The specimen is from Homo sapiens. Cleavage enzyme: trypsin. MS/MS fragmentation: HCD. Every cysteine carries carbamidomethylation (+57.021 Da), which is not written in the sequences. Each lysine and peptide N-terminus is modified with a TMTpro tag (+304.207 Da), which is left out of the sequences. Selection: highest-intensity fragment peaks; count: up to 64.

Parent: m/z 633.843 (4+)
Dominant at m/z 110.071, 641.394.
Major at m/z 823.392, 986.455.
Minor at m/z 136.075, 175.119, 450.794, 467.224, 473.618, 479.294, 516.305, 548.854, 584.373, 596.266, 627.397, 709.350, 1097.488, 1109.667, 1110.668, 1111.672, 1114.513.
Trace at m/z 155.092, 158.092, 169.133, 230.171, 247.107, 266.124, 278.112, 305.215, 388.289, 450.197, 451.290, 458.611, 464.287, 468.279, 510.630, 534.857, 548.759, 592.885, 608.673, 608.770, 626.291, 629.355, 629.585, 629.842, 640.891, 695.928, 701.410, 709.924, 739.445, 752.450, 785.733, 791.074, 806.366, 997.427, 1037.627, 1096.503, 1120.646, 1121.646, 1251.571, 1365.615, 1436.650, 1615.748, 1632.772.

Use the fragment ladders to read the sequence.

The precursor appears at m/z 633.843 with charge 4+; its neutral mass is 2531.343 Da.

Series: y; read from: C-terminus; start: water plus a proton (19.018):
y1 175.119: +156.101 = R
y3 467.224: +292.105 = a mass that would fit E + Y
y4 596.266: +129.042 = E
y5 709.350: +113.084 = L/I
y6 823.392: +114.042 = N
y7 986.455: +163.063 = Y
y8 1114.513: +128.058 = Q
y9 1251.571: +137.058 = H
y10 1365.615: +114.044 = N
y11 1436.650: +71.035 = A
y13 1632.772: +196.122 = a mass that would fit P + V
Remainder from the last y ion to MH+: 899.58 = a mass that would fit K(+304.21) + Y, after taking off the terminal +304.21

Result: {899.58}{196.122}ANHQYNLE{292.105}R, incomplete where a mass is shown. Read L as L or I.

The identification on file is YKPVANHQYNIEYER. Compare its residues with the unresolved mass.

(tmtpro)-YK(tmtpro) accounts for the 899.58 gap (calc. 899.573).
PV accounts for the 196.122 gap (calc. 196.121).
YE accounts for the 292.105 gap (calc. 292.106).
Calculated mass 2531.342 Da; observed 2531.343 Da.

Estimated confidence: 99%
Fragment annotation: [(110.071, "immonium H"), (136.075, "immonium Y"), (158.092, "y_1-NH3+"), (175.119, "y_1+"), (266.124, "int. HQ"), (278.112, "int. YN"), (305.215, "cleaved tag"), (450.197, "y_3-NH3+"), (450.794, "b_2++"), (467.224, "y_3+"), (468.279, "b_1+"), (473.618, "b_7+++"), (516.305, "b_8+++"), (548.759, "y_8-H2O++"), (548.854, "b_4++"), (584.373, "b_5++"), (596.266, "y_4+"), (608.673, "b_10+++"), (626.291, "y_9++"), (629.585, "p-NH3++++"), (629.842, "p-NH3++++ M+1"), (641.394, "b_6++"), (701.410, "b_7-NH3++"), (709.350, "y_5+"), (709.924, "b_7++"), (806.366, "y_6-NH3+"), (823.392, "y_6+"), (986.455, "y_7+"), (1096.503, "y_8-H2O+"), (1097.488, "y_8-NH3+"), (1114.513, "y_8+"), (1251.571, "y_9+"), (1365.615, "y_10+"), (1436.650, "y_11+"), (1615.748, "y_13-NH3+"), (1632.772, "y_13+")]